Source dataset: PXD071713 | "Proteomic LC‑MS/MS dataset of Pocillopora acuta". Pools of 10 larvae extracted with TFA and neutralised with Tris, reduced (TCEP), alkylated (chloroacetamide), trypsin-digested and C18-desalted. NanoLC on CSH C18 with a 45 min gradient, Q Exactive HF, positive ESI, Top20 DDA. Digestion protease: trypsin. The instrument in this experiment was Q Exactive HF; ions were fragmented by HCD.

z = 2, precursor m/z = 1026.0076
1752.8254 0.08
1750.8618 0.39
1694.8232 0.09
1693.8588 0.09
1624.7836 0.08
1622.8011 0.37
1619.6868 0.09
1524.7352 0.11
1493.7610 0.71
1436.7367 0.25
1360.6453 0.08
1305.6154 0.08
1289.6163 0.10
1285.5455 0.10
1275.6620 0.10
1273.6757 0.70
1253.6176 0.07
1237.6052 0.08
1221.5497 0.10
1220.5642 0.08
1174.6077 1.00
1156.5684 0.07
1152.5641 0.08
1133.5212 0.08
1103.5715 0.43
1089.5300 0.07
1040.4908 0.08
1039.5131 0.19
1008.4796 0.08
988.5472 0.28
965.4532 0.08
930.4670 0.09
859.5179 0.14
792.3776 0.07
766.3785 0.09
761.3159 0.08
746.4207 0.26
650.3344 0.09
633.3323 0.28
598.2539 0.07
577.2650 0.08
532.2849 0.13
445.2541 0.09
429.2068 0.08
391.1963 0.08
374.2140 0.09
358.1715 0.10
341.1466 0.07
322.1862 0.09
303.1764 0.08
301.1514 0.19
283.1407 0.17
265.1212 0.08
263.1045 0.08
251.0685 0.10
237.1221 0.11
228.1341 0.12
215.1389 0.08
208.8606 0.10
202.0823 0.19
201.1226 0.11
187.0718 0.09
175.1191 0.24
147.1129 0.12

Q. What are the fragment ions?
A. 175.1191 [y1], 303.1764 [y3], 374.2140 [y4], 445.2541 [y5], 532.2849 [y6], 633.3323 [y7], 746.4207 [y8], 988.5472 [y10], 1103.5715 [y11], 1174.6077 [y12], 1273.6757 [y13], 1436.7367 [y14], 1493.7610 [y15], 1622.8011 [y16], 1750.8618 [y18], 202.0823 [b2], 301.1514 [b3], 358.1715 [b4], 429.2068 [b5], 283.1407 [b3-H2O], 341.1466 [b4-NH3], 598.2539 [b7-NH3], 761.3159 [b8-NH3], 187.0718 [internal EG], 215.1389 [internal IT], 228.1341 [internal VGA], 391.1963 [internal GYVA]

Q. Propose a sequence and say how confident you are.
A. NSVGAEGYVADEIITSAAGAR
Confidence in the match: 99%

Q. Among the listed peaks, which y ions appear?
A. y1, y3, y4, y5, y6, y7, y8, y10, y11, y12, y13, y14, y15, y16 and y18.

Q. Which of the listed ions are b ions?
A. b2, b3, b4 and b5.

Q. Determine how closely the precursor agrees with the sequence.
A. The theoretical m/z is 1026.0056, which gives an error of +1.9 ppm.